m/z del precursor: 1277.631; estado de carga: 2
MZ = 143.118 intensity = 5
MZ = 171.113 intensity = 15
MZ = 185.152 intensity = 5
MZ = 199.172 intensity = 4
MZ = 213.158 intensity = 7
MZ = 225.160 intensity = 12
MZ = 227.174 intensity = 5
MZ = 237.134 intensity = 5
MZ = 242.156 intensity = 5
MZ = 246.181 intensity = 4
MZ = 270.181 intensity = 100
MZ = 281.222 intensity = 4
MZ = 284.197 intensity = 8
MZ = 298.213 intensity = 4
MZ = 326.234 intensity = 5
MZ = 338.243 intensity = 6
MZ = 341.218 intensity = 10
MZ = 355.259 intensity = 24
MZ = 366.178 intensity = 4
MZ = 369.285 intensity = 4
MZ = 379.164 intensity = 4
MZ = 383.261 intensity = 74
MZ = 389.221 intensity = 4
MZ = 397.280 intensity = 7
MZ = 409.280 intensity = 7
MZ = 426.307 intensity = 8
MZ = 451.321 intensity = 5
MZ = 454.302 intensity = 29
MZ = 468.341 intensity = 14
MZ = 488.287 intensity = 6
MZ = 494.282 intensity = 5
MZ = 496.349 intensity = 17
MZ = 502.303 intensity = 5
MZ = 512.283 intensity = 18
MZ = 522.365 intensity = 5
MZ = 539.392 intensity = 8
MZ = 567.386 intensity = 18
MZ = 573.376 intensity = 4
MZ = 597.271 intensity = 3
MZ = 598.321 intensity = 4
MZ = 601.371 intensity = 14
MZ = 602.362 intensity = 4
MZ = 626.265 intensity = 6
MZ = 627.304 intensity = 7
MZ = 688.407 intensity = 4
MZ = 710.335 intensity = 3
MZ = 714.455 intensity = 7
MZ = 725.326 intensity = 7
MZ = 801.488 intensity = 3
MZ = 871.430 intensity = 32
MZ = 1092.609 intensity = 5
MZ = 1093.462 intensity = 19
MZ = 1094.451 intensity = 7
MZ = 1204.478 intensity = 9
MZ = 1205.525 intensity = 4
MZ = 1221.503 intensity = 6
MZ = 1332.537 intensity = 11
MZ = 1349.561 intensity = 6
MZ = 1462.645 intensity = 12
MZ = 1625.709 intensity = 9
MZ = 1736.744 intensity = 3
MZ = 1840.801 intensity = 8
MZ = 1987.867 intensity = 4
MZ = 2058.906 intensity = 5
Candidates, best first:
- GLVLIAFSQYLQQC(+119.00)PFDEHVK: 0.90
Modified residues: cysteinylation on C14
Cleavages seen: 15 of 20
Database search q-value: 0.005
Stretches of unproven order: G1-L2, Q13-C14, P15-F16, E18-H19, V20-K21
Ion assignments:
| m/z | ion |
|---|---|
| 143.118 | a2 |
| 171.113 | b2 |
| 213.158 | LV internal |
| 227.174 | LI internal |
| 237.134 | HV internal |
| 246.181 | y2 |
| 270.181 | b3 |
| 298.213 | LIA internal |
| 366.178 | EHV internal |
| 379.164 | SQY internal |
| 383.261 | b4 |
| 397.280 | VLIA internal |
| 496.349 | b5 |
| 512.283 | y4 |
| 539.392 | a6 |
| 567.386 | b6 |
| 627.304 | y5 |
| 714.455 | b7 |
| 725.326 | PFDEHV internal |
| 801.488 | b8 |
| 871.430 | y7 |
| 1092.609 | b10 |
| 1204.478 | y9-NH3 |
| 1221.503 | y9 |
| 1332.537 | y10-NH3 |
| 1349.561 | y10 |
| 1462.645 | y11 |
| 1625.709 | y12 |
| 1736.744 | y13-NH3 |
| 1840.801 | y14 |
| 1987.867 | y15 |
| 2058.906 | y16 |

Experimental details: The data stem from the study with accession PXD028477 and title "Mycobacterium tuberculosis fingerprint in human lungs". The study's record names Homo sapiens and Mycobacterium tuberculosis H37Rv. Sample details: material: exhaled breath condensate; extract: total protein, trypsin digest. Digestion enzyme: trypsin. The instrument used was Q Exactive HF-X.